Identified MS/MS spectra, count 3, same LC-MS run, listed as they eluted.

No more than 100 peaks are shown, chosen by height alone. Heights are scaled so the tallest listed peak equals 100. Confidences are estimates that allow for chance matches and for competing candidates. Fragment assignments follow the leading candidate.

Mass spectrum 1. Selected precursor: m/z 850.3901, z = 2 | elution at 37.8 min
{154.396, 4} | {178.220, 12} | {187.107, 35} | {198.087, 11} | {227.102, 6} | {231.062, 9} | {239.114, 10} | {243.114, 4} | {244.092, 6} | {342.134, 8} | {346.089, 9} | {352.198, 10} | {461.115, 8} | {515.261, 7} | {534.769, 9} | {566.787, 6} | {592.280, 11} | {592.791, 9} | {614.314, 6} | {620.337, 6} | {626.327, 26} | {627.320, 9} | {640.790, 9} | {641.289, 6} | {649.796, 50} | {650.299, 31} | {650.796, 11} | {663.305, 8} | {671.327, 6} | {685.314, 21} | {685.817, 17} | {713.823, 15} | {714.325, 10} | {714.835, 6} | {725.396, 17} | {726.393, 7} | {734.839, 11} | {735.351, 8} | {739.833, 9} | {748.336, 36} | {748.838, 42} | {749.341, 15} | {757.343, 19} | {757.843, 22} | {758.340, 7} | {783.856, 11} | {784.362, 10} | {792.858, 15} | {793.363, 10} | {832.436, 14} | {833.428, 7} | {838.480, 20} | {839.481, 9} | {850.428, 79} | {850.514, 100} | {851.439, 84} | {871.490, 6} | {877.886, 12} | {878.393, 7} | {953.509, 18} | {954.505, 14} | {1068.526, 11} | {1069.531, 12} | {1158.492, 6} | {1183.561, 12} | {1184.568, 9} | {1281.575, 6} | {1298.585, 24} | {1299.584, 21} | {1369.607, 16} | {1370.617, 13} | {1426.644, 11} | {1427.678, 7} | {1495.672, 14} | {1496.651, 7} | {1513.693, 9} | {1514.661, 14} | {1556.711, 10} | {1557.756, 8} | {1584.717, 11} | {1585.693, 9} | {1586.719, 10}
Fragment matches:
b11²⁺: 649.796
b14-NH3²⁺: 748.838
b14-H2O²⁺: 748.336
y2: 187.107
b11²⁺ M+1: 650.299
b5: 626.327
b11: 1298.585
b14²⁺ M+1: 757.843
b12²⁺: 685.314
b11 M+1: 1299.584
b7: 838.480
b14²⁺: 757.343
b8: 953.509
b12²⁺ M+1: 685.817
b6: 725.396
b12: 1369.607
b14-NH3²⁺ M+1: 749.341
b13²⁺: 713.823
b15²⁺: 792.858
b8 M+1: 954.505
b14-H2O: 1495.672
b12 M+1: 1370.617
b9 M+1: 1069.531
b10: 1183.561
b15: 1584.717
b15-H2O²⁺: 783.856
b11²⁺ M+2: 650.796
b9: 1068.526
b13: 1426.644
b10²⁺: 592.280
a15: 1556.711
b15²⁺ M+1: 793.363
b13²⁺ M+1: 714.325
b15-H2O²⁺ M+1: 784.362
b11-H2O²⁺: 640.790
b7 M+1: 839.481
internal DD: 231.062
internal DDD: 346.089
b9²⁺: 534.769
b10 M+1: 1184.568
b14: 1513.693
internal DDDD: 461.115
b6 M+1: 726.393
b14²⁺ M+2: 758.340
b14-NH3: 1496.651
b11-H2O²⁺ M+1: 641.289
b11-NH3: 1281.575
internal DAG: 244.092
internal PE: 227.102
Ranked matches:
* RKPEDVLDDDDAGSAP | 0.99
Calculated monoisotopic mass: 1698.7697 Da | Taxon: Homo sapiens

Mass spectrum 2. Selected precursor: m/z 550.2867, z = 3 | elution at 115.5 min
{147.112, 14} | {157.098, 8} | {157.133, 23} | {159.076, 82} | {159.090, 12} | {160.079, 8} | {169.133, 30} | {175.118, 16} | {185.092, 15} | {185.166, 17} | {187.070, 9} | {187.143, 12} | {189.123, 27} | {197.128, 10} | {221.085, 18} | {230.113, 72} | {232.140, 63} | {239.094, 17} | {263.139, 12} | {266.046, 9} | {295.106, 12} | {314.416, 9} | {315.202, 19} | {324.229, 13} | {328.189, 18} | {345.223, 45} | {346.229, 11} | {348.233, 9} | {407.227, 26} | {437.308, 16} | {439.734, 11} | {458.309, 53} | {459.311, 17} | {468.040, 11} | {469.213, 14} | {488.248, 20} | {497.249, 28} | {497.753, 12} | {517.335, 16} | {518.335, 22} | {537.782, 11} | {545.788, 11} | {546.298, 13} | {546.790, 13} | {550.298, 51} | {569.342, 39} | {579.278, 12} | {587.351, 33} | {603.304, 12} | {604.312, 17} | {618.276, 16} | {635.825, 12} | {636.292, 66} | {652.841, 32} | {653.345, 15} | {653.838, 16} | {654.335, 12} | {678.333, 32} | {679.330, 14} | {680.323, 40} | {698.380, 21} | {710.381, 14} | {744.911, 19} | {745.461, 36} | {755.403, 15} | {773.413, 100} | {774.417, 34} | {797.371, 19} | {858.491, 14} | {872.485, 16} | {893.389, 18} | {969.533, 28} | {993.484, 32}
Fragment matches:
b2: 159.076
b3: 230.113
y2: 232.140
y4: 458.309
y3: 345.223
y5-H2O: 569.342
y5: 587.351
y9: 993.484
y9²⁺: 497.249
y9-H2O²⁺: 488.248
y7: 797.371
y4 M+1: 459.311
y1: 175.118
y13²⁺: 710.381
y10²⁺: 546.790
y9²⁺ M+1: 497.753
y10-H2O²⁺: 537.782
y3 M+1: 346.229
b2 M+1: 160.079
Ranked matches:
* TGAIVDVPVGEELLGR plus an aluminium ion in place of three protons (+23.958 Da), site not determined | 0.90
Taxon: Homo sapiens

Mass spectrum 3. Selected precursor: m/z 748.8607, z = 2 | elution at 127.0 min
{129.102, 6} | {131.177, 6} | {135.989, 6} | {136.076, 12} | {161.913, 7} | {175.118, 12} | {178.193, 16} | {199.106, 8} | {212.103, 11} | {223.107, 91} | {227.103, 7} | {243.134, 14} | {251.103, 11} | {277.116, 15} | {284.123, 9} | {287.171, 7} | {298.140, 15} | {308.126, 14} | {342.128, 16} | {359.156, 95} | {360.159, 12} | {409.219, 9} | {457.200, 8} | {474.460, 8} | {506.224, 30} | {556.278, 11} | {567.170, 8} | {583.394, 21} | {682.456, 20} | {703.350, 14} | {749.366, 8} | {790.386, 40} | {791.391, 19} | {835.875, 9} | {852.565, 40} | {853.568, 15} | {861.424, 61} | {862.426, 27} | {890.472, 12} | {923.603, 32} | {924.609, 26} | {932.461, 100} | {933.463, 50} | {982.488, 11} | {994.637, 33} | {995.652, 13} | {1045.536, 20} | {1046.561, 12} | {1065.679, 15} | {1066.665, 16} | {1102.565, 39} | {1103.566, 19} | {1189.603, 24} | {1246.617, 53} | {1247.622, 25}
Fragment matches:
y8: 932.461
a2: 223.107
y7: 861.424
y12: 1246.617
y8 M+1: 933.463
y6: 790.386
y10: 1102.565
y7 M+1: 862.426
y12 M+1: 1247.622
y11: 1189.603
y9: 1045.536
y10 M+1: 1103.566
y6 M+1: 791.391
y5: 703.350
b3: 308.126
y1: 175.118
Y immonium: 136.076
y4: 556.278
b2: 251.103
y3: 409.219
Ranked matches:
* SYGSGLAASFFSFR | 0.99
Calculated monoisotopic mass: 1495.7096 Da | Taxon: Homo sapiens

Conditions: organism=Homo sapiens. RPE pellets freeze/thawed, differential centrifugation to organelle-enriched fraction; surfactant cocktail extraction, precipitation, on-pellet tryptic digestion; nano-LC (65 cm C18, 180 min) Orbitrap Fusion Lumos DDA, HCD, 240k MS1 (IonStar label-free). Sample conditions: material: retinal pigment epithelium, organelle-enriched fraction; clinical group: no AMD (Minnesota Grading System stage 1). Cleaved with trypsin. Mass spectrometer used: Orbitrap Fusion Lumos.